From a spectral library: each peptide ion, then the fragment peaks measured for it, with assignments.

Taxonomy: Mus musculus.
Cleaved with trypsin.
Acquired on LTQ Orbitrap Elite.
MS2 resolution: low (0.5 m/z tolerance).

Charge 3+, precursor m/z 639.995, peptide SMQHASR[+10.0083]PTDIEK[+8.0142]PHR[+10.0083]
BEGIN PEAKS
pic 399.25 / 9 = y6++
pic 419.32 / 7 = y3
pic 443.34 / 5
pic 484.27 / 6 = b4
pic 504.08 / 7 = b9++
pic 505.27 / 10
pic 524.65 / 24 = y13+++
pic 555.15 / 23 = b5
pic 555.77 / 9 = y9++
pic 556.51 / 11
pic 561.44 / 100 = b10++
pic 562.30 / 13
pic 567.22 / 13
pic 618.97 / 10
pic 621.39 / 18
pic 622.36 / 32
pic 627.63 / 23
pic 628.48 / 17
pic 630.07 / 37 = y10-H2O++
pic 631.02 / 25
pic 681.76 / 7
pic 682.59 / 45 = y11++ or b12++
pic 717.80 / 40 = y12++
pic 718.56 / 32
pic 723.58 / 5
pic 750.22 / 8 = b13++
pic 763.41 / 6
pic 775.49 / 7
pic 777.59 / 6 = y13-H2O++
pic 786.32 / 58 = y13++
pic 787.04 / 33
pic 797.59 / 10 = y6
pic 841.32 / 9
pic 842.25 / 11
pic 850.60 / 27 = y14++
pic 851.56 / 6
pic 867.63 / 16 = b15++
pic 880.01 / 5
pic 889.99 / 7
pic 1045.54 / 6
END PEAKS
Probability: 99%

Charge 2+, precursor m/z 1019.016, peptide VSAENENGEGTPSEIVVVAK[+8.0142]
BEGIN PEAKS
pic 424.33 / 12 = y4
pic 523.28 / 7 = y5
pic 727.30 / 8 = b7-NH3
pic 744.34 / 8 = b7
pic 767.38 / 8
pic 768.36 / 9
pic 784.32 / 7 = b8-NH3
pic 801.36 / 8 = b8
pic 807.74 / 9
pic 834.72 / 16
pic 852.58 / 9 = y8
pic 862.22 / 19
pic 913.39 / 12 = b9-NH3
pic 917.58 / 9
pic 926.33 / 10 = y18++
pic 927.99 / 18
pic 930.48 / 14 = b9
pic 949.47 / 100 = y9
pic 950.49 / 12 = y9 13C
pic 982.31 / 8
pic 988.63 / 12
pic 992.85 / 15
pic 1000.71 / 34
pic 1001.69 / 36
pic 1002.60 / 11
pic 1050.54 / 22 = y10
pic 1054.51 / 9
pic 1070.48 / 12 = b11-H2O
pic 1071.41 / 13 = b11-NH3
pic 1088.53 / 12 = b11
pic 1089.63 / 11
pic 1107.72 / 36 = y11
pic 1108.67 / 16 = y11 13C
pic 1236.85 / 12 = y12
pic 1293.73 / 19 = y13
pic 1294.78 / 7 = y13 13C
pic 1391.28 / 7
pic 1407.77 / 22 = y14
pic 1408.86 / 11 = y14 13C
pic 1713.75 / 13
END PEAKS
Probability: 99%